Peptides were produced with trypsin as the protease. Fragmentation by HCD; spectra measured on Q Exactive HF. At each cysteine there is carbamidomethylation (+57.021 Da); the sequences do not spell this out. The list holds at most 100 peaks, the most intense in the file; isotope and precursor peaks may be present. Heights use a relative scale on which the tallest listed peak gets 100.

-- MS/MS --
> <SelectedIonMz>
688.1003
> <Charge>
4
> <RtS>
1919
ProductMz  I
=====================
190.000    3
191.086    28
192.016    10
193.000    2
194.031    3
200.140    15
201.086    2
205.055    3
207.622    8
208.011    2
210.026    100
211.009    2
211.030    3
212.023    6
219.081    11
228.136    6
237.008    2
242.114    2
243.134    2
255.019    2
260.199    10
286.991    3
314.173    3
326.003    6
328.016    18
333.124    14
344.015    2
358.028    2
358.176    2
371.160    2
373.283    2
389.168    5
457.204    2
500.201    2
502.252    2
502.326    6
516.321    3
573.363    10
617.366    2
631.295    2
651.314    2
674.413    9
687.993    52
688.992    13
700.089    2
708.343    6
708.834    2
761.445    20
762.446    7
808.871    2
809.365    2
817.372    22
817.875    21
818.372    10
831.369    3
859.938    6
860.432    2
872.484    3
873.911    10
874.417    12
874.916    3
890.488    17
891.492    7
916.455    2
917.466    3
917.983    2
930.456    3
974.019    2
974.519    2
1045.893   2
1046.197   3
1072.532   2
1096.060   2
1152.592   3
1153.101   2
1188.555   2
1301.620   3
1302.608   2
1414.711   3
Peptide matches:
#1 SMNINDKIDAMREDLIESTAEIIK (prob. 99%)
Error: +1.7 ppm | Share of listed intensity explained: 47% | Bonds covered: 14 of 23 | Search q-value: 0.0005 | Measured neutral mass: 2748.372 Da | Residues whose order the peaks leave open: S1-M2, N5-K7, D9-D14, I23-K24
Identified fragments:
260.20 y2
373.28 y3
502.33 y4
573.36 y5
674.41 y6
761.45 y7
890.49 y8
917.47 y16++
974.02 y17++
1152.59 y20++
219.08 b2
333.12 b3
916.46 b8
817.37 b14++
873.91 b15++
930.46 b16++
872.48 y8-H2O
191.09 a2
200.14 int. NI-CO
201.09 int. AE
228.14 int. NI
243.13 int. IE
314.17 int. AEI
358.18 int. NDK
389.17 int. ESTA
457.20 int. NIND
762.45 y7 13C
817.88 b14++ 13C
818.37 b14++ 13C2
874.42 b15++ 13C
874.92 b15++ 13C2
891.49 y8 13C
974.52 y17++ 13C
1153.10 y20++ 13C